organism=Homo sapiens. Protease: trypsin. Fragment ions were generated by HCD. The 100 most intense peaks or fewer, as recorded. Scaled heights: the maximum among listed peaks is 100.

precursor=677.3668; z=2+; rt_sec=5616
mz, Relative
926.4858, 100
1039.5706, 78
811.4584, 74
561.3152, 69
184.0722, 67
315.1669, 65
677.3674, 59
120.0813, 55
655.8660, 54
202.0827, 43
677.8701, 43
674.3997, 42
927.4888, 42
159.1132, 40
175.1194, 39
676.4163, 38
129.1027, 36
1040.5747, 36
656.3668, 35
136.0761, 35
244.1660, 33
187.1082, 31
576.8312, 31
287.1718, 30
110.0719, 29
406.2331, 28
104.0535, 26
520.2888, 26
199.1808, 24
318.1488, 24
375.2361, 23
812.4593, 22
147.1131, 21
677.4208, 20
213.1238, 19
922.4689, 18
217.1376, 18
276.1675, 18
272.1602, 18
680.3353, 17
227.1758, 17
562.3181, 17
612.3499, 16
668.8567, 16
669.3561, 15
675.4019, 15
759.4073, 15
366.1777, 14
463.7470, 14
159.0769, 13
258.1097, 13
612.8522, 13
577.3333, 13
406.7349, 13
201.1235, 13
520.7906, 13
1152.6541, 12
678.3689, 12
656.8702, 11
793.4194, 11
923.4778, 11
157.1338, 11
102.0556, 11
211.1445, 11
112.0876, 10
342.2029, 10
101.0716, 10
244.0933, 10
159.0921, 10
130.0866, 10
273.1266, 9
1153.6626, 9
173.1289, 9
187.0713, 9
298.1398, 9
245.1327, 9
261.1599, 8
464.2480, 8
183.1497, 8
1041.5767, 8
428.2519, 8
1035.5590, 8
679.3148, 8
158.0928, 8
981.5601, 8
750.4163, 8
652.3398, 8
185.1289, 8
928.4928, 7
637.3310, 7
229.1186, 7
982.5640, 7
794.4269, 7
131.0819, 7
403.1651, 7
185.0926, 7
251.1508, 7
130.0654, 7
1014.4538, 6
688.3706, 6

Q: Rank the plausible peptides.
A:
  [+43.0058]-SALLDHIWVTR (99%)

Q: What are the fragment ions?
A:
110.0719 → imm H
112.0876 → imm R-NH3
157.1338 → int AL-CO
158.0928 → y1-NH3
159.0921 → imm W
173.1289 → int VT-CO
175.1194 → y1
184.0722 → b2-H2O
185.1289 → int AL
199.1808 → int LL-CO
201.1235 → int VT
202.0827 → b2
227.1758 → int LL
229.1186 → int LD
251.1508 → int HI
276.1675 → y2
287.1718 → a3
315.1669 → b3
342.2029 → int LLD
366.1777 → int LDH
375.2361 → y3
406.2331 → y6²⁺
406.7349 → y6²⁺ 13C
428.2519 → b4
463.7470 → y7²⁺
464.2480 → y7²⁺ 13C
520.2888 → y8²⁺
520.7906 → y8²⁺ 13C
561.3152 → y4
562.3181 → y4 13C
576.8312 → y9²⁺
577.3333 → y9²⁺ 13C
612.3499 → y10²⁺
612.8522 → y10²⁺ 13C
652.3398 → a6
668.8567 → p-NH3²⁺
669.3561 → p-NH3²⁺ 13C
674.3997 → y5
675.4019 → y5 13C
677.3674 → p²⁺
677.8701 → p²⁺ 13C
678.3689 → p²⁺ 13C2
680.3353 → b6
793.4194 → b7
794.4269 → b7 13C
811.4584 → y6
812.4593 → y6 13C
926.4858 → y7
927.4888 → y7 13C
928.4928 → y7 13C2
1039.5706 → y8
1040.5747 → y8 13C
1041.5767 → y8 13C2
1152.6541 → y9
1153.6626 → y9 13C

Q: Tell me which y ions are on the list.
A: y1, y2, y3, y4, y5, y6, y7, y8, y9 and y10.

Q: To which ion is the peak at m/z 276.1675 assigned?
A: The identity of the m/z 276.1675 peak is y2: the last 2 residues (TR), charge 1+.